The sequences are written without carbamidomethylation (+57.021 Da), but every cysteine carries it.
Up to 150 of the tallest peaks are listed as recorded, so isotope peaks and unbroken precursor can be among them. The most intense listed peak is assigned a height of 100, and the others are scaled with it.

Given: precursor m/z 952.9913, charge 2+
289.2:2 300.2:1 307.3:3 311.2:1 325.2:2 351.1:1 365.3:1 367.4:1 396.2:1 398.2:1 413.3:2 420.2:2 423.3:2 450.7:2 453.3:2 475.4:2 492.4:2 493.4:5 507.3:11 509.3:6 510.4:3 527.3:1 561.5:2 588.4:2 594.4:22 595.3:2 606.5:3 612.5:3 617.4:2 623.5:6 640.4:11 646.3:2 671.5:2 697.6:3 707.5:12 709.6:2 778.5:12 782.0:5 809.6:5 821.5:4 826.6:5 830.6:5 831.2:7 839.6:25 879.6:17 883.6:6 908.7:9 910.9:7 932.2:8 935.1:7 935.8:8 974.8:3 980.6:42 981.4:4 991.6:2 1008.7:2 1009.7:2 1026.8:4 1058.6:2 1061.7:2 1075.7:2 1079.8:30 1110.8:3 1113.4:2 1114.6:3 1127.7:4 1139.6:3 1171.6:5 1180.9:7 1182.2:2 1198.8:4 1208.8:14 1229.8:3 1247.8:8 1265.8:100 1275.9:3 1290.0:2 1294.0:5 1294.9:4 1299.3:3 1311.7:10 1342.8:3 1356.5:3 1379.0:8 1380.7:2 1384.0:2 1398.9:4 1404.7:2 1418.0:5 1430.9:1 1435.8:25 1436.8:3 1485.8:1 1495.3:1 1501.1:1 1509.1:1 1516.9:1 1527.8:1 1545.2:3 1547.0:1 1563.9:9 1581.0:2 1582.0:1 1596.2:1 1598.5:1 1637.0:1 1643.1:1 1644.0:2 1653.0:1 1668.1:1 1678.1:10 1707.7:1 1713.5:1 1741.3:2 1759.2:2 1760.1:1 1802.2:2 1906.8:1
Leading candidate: NINQGIGEVTTALSSICK - 0.99
Modified residues: only the fixed ones
Formula: C79H137N23O29S
Calculated mass: 1903.9673 Da
Precursor mass error: +0.4 ppm
Share of listed intensity explained: 69%
Bonds covered: 14 of 17
Protein match: Putative lipid kinase NWMN_0695 (NWMN_0695, A6QF35)
Protein positions: 20-37
Organism: Staphylococcus aureus
Observed mass: 1903.968 Da
Peak identities: 307.3 [y2]; 453.3 [b4-NH3]; 507.3 [y4]; 509.3 [b5-H2O]; 594.4 [y5]; 595.3 [y5+i]; 612.5 [a6]; 623.5 [b6-NH3]; 640.4 [b6]; 697.6 [b7]; 707.5 [y6]; 778.5 [y7]; 809.6 [b8-NH3]; 826.6 [b8]; 839.6 [y16²⁺]; 879.6 [y8]; 908.7 [b9-NH3]; 980.6 [y9]; 981.4 [y9+i]; 1009.7 [b10-NH3]; 1026.8 [b10]; 1061.7 [y10-H2O]; 1079.8 [y10]; 1127.7 [b11]; 1180.9 [b12-H2O]; 1198.8 [b12]; 1208.8 [y11]; 1247.8 [y12-H2O]; 1265.8 [y12]; 1311.7 [b13]; 1379.0 [y13]; 1398.9 [b14]; 1435.8 [y14]; 1436.8 [y14+i]; 1563.9 [y15]; 1678.1 [y16]

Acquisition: The sample analysed here came from Staphylococcus aureus subsp. aureus str. Newman. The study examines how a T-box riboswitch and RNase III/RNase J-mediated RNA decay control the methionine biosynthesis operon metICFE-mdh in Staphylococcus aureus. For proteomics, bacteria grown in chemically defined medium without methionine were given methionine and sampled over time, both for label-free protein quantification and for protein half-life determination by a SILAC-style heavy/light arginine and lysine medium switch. Enzyme used for proteolysis: trypsin. Fragment masses are of low resolution, good to about 0.5 m/z.